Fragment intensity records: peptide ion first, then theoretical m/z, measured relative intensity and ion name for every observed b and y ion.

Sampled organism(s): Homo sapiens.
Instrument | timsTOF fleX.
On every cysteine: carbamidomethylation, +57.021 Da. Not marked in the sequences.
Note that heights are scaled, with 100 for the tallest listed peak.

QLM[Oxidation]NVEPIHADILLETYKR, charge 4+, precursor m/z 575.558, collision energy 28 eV
[284.166,15] y4(2+);
[389.185,35] b3;
[405.229,94] y6(2+);
[466.277,17] y3;
[567.325,10] y4;
[575.290,22] b10(2+);
[611.346,25] y10(2+);
[632.803,33] b11(2+);
[679.875,38] y11(2+);
[689.345,21] b12(2+);
[696.367,52] y5;
[731.339,15] b6;
[736.417,28] y12(2+);
[745.887,10] b13(2+);
[784.943,19] y13(2+);
[809.452,100] y6;
[828.392,18] b7;
[849.465,16] y14(2+);
[922.536,20] y7;
[1221.684,16] y10

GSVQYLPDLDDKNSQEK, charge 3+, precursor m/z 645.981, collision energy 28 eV
[244.129,92] b3;
[276.155,40] y2;
[372.188,45] b4;
[404.214,44] y3;
[424.709,66] y7(2+);
[491.246,16] y4;
[535.251,88] b5;
[538.765,59] y9(2+);
[644.804,100] y11(2+);
[648.335,23] b6;
[701.346,70] y12(2+);
[733.384,22] y6;
[745.388,43] b7;
[782.878,82] y13(2+);
[846.907,80] y14(2+);
[848.411,23] y7;
[896.442,45] y15(2+);
[963.438,32] y8;
[1076.522,6] y9;
[1288.602,14] y11

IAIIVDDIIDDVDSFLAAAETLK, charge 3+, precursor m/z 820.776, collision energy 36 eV
[298.213,19] b3;
[361.245,21] y3;
[411.297,23] b4;
[490.287,27] y4;
[510.365,16] b5;
[561.324,31] y5;
[625.392,21] b6;
[632.361,56] y6;
[703.398,100] y7;
[740.419,19] b7;
[804.412,23] y15(2+);
[816.483,75] y8;
[853.503,39] b8;
[963.551,17] y9;
[966.587,14] b9;
[975.981,12] y18(2+);
[1050.583,25] y10;
[1081.614,13] b10;
[1165.610,20] y11;
[1196.641,20] b11;
[1295.709,20] b12;
[1410.736,27] b13;
[1494.732,16] y14;
[1497.768,6] b14

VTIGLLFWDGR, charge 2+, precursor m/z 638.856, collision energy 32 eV
[347.167,46] y3;
[371.229,47] b4;
[484.313,45] b5;
[533.247,50] y4;
[680.315,91] y5;
[744.465,41] b7;
[793.399,59] y6;
[906.483,57] y7;
[963.505,100] y8;
[1076.589,36] y9;
[1177.636,14] y10

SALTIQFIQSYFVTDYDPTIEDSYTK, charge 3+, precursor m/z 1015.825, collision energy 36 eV
[411.224,49] y3;
[486.292,32] b5;
[498.256,32] y4;
[527.259,78] y9(2+);
[584.772,72] y10(2+);
[613.283,48] y5;
[614.351,34] b6;
[666.304,100] y11(2+);
[723.817,40] y12(2+);
[742.325,31] y6;
[761.419,67] b7;
[774.341,46] y13(2+);
[855.409,56] y7;
[874.503,30] b8;
[1002.562,66] b9;
[1022.457,65] y17(2+);
[1053.510,87] y9;
[1086.486,51] y18(2+);
[1089.594,9] b10;
[1168.537,61] y10;
[1216.563,45] y20(2+);
[1252.657,10] b11;
[1280.592,49] y21(2+);
[1331.600,29] y11;
[1399.726,41] b12;
[1446.627,24] y12

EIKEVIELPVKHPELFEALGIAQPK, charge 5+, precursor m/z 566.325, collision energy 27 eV
[372.224,7] y3;
[443.261,53] y4;
[477.779,52] b8(2+);
[500.271,37] b4;
[556.345,28] y5;
[599.340,47] b5;
[613.367,100] y6;
[712.424,23] b6;
[726.451,29] y7;
[797.488,33] y8;
[821.464,45] b14(2+);
[839.470,60] y15(2+);
[841.467,53] b7;
[878.006,44] b15(2+);
[926.531,29] y9;
[954.551,40] b8;
[1016.062,43] b17(2+);
[1051.580,38] b18(2+);
[1136.633,49] b20(2+);
[1412.778,7] y13

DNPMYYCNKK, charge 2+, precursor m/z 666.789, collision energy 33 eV
[230.077,91] b2;
[275.208,60] y2;
[327.130,49] b3;
[389.251,31] y3;
[458.170,38] b4;
[549.281,81] y4;
[621.234,29] b5;
[712.345,100] y5;
[784.297,13] b6;
[875.408,85] y6;
[944.328,7] b7;
[1006.448,51] y7;
[1058.371,39] b8;
[1103.501,33] y8

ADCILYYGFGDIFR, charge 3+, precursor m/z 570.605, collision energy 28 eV
[347.102,40] b3;
[435.271,58] y3;
[460.186,58] b4;
[550.298,27] y4;
[573.270,100] b5;
[607.320,99] y5;
[754.388,47] y6;
[811.410,37] y7;
[956.418,21] b8;
[974.473,58] y8

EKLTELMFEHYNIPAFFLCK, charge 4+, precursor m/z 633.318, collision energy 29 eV
[307.143,20] y2;
[357.686,42] y5(2+);
[371.229,20] b3;
[420.228,42] y3;
[441.731,55] y7(2+);
[567.296,37] y4;
[601.319,36] b5;
[629.810,62] b10(2+);
[636.826,4] y10(2+);
[711.342,74] b11(2+);
[714.364,100] y5;
[714.403,31] b6;
[768.364,36] b12(2+);
[769.877,46] y12(2+);
[785.401,41] y6;
[824.906,73] b13(2+);
[843.411,38] y13(2+);
[845.444,28] b7;
[873.432,19] b14(2+);
[882.454,58] y7;
[908.931,33] y14(2+);
[908.951,43] b15(2+);
[982.485,36] b16(2+);
[992.512,20] b8;
[995.538,13] y8;
[1258.614,12] b10

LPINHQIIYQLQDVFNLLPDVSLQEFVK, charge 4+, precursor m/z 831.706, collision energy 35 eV
[393.250,40] y3;
[408.740,63] b7(2+);
[465.282,35] b8(2+);
[475.271,37] y8(2+);
[522.292,25] y4;
[546.814,50] b9(2+);
[581.311,100] y10(2+);
[610.843,47] b10(2+);
[637.853,41] y11(2+);
[650.351,43] y5;
[667.385,38] b11(2+);
[703.389,31] b6;
[763.435,41] y6;
[788.928,37] b13(2+);
[816.473,91] b7;
[824.951,51] y14(2+);
[838.462,80] b14(2+);
[850.467,59] y7;
[911.996,43] b15(2+);
[929.557,25] b8;
[949.535,44] y8;
[969.018,43] b16(2+);
[1025.560,40] b17(2+);
[1052.570,57] y18(2+);
[1064.562,38] y9;
[1082.102,51] b18(2+);
[1092.620,37] b9;
[1161.615,95] y10;
[1188.141,30] b20(2+);
[1220.679,34] b10

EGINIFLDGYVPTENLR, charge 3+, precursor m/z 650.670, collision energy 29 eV
[300.155,4] b3;
[365.198,36] y6(2+);
[402.246,17] y3;
[414.198,61] b4;
[414.732,27] y7(2+);
[527.282,68] b5;
[531.289,7] y4;
[632.336,13] y5;
[674.351,19] b6;
[712.364,17] y12(2+);
[729.389,100] y6;
[787.435,24] b7;
[828.457,23] y7;
[902.462,19] b8;
[959.483,12] b9;
[991.521,16] y8;
[1048.542,14] y9;
[1122.547,18] b10;
[1163.569,4] y10;
[1221.615,8] b11

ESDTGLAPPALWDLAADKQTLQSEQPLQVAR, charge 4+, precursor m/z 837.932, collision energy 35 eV
[433.157,30] b4;
[470.764,79] y8(2+);
[473.283,42] y4;
[490.178,18] b5;
[514.280,22] y9(2+);
[586.367,53] y5;
[603.262,37] b6;
[674.299,82] b7;
[683.420,63] y6;
[685.375,46] y12(2+);
[749.405,44] y13(2+);
[771.352,23] b8;
[811.478,69] y7;
[870.966,37] y15(2+);
[906.484,100] y16(2+);
[939.442,28] b10;
[940.521,16] y8;
[942.003,27] y17(2+);
[998.545,30] y18(2+);
[1027.553,36] y9;
[1041.013,45] b20(2+);
[1052.526,51] b11;
[1056.058,39] y19(2+);
[1097.555,47] b21(2+);
[1155.612,25] y10;
[1161.584,58] b22(2+);
[1238.605,27] b12;
[1268.696,12] y11;
[1289.685,35] y23(2+);
[1333.651,34] b25(2+);
[1338.211,23] y24(2+);
[1466.716,6] b14